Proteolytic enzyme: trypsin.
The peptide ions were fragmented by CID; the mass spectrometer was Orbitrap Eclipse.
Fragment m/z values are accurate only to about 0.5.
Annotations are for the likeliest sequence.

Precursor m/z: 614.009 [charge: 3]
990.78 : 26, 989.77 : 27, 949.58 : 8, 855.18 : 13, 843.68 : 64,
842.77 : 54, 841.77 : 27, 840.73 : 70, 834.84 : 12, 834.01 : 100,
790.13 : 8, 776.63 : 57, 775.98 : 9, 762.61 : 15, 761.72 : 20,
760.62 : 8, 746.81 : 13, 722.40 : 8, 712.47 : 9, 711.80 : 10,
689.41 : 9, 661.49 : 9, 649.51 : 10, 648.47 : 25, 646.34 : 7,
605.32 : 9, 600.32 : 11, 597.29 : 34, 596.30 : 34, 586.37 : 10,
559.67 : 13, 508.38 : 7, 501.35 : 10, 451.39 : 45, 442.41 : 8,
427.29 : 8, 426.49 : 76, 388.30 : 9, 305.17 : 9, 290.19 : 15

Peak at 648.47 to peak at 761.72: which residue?
A gap of 113.25 fits leucine or isoleucine (L/I), residue mass 113.08.

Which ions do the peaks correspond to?
y2 290.19
y6^2 426.49
b2-H2O 501.35
y9^2 597.29
b3 648.47
b3+i 649.51
y10^2 661.49
b9^2 or y11^2 711.80
b4 761.72
b10^2 775.98
y7-NH3 949.58
b6 989.77

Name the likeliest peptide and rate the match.
1) (tmtpro)-LTELLDLYREDR (98%)

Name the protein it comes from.
Protein virilizer homolog (VIRMA, Q69YN4), residues 385 to 396.

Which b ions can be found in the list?
b3, b4, b6 and b10.

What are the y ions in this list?
y2, y6, y9 and y10.